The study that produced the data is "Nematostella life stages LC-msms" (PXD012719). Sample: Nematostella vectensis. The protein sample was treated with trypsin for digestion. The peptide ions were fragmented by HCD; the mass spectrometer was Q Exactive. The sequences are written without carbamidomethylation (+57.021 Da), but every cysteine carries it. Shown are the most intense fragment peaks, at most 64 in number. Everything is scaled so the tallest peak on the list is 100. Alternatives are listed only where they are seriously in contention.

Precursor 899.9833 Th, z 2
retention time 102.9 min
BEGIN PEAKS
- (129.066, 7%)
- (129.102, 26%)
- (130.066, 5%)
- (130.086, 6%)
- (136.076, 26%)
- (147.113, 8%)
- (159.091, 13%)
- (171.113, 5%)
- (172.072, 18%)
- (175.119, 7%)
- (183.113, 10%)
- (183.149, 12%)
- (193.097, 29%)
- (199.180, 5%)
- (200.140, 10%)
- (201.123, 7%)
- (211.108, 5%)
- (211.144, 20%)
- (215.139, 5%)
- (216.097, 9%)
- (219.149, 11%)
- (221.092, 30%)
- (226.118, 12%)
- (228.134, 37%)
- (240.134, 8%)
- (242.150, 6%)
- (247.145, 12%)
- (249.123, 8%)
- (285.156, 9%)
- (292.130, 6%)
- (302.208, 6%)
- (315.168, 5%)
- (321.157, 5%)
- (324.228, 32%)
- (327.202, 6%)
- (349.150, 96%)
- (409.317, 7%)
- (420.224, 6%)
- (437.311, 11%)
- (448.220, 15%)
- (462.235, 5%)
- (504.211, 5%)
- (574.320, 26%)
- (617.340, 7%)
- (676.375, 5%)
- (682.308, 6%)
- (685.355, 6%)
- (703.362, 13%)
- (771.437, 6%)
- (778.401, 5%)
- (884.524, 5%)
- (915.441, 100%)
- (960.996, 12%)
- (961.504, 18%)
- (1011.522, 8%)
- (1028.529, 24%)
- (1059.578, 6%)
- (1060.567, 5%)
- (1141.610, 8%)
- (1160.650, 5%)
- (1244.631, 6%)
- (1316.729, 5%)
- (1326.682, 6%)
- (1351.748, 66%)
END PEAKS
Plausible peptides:
#1 GYQVPLLIPDEPATASK	0.99
Chemical formula: C82H131N19O26
Theoretical neutral mass: 1797.9513 Da
Share of listed intensity explained: 69%
Backbone bonds with an ion: 9 of 16
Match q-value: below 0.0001
Organism: Nematostella vectensis
Annotated peaks:
129.102  y1-H2O
130.086  y1-NH3
136.076  immonium Y
147.113  y1
183.149  int. PL-CO
193.097  a2
200.140  int. QV-CO
211.144  int. PL
221.092  b2
228.134  int. QV
292.130  int. YQ
321.157  a3
324.228  int. PLL
349.150  b3
420.224  a4
437.311  int. PLLI
448.220  b4
574.320  y6
676.375  y13^2+
685.355  y7-H2O
703.362  y7
771.437  b7
884.524  b8
915.441  y9
1028.529  y10
1141.610  y11
1351.748  y13